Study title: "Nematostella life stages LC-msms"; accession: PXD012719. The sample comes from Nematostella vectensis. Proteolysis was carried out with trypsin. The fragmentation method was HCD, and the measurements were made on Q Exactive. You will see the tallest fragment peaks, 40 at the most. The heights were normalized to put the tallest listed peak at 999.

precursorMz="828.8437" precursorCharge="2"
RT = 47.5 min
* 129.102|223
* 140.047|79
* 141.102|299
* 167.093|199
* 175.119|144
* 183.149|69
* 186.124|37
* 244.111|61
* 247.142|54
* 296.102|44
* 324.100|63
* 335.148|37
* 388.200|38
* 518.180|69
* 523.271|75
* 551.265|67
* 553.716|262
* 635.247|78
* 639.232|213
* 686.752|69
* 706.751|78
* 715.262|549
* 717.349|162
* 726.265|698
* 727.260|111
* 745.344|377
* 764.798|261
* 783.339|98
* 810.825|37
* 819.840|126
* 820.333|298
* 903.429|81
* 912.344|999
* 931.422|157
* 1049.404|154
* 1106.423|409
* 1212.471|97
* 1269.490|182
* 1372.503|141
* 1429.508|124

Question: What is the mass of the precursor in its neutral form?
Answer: Take the m/z, subtract 1.00728, multiply what remains by 2, and you get 1655.673 Da.

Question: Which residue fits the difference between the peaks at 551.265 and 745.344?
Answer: Subtraction gives 194.079, which matches the residue mass of histidine (H) with carbamidomethylation (194.080).

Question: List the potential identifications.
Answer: KVC[Carbamidomethyl]YH[Carbamidomethyl]WSGSC[Carbamidomethyl]C[Carbamidomethyl]R
Probability: 90%

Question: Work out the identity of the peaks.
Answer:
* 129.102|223 ?
* 140.047|79 ?
* 141.102|299 ?
* 167.093|199 ?
* 175.119|144 y1
* 183.149|69 ?
* 186.124|37 ?
* 244.111|61 ?
* 247.142|54 ?
* 296.102|44 ?
* 324.100|63 internal C[Carbamidomethyl]Y
* 335.148|37 y2
* 388.200|38 b3
* 518.180|69 internal C[Carbamidomethyl]YH[Carbamidomethyl]
* 523.271|75 a4
* 551.265|67 b4
* 553.716|262 y8^2
* 635.247|78 y9^2
* 639.232|213 y5
* 686.752|69 ?
* 706.751|78 y10-17^2
* 715.262|549 y10^2
* 717.349|162 a5
* 726.265|698 y6
* 727.260|111 ?
* 745.344|377 b5
* 764.798|261 y11^2
* 783.339|98 ?
* 810.825|37 ?
* 819.840|126 parent-18^2
* 820.333|298 parent-17^2
* 903.429|81 a6
* 912.344|999 y7
* 931.422|157 b6
* 1049.404|154 ?
* 1106.423|409 y8
* 1212.471|97 ?
* 1269.490|182 y9
* 1372.503|141 ?
* 1429.508|124 y10

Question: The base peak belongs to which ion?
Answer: m/z 912.344 is assigned as y7, that is, the last 7 residues (WSGSCCR), charge 1+.

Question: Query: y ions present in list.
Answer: y1, y2, y5, y6, y7, y8, y9, y10 and y11.

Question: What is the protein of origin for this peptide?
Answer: Cadherin domain-containing protein (NEMVEDRAFT_v1g207195, A7S5P0), residues 121 to 132 (not unique: other genes encoding it, 14).

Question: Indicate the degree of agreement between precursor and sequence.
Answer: The error is -1.6 ppm relative to the theoretical m/z of 828.8450.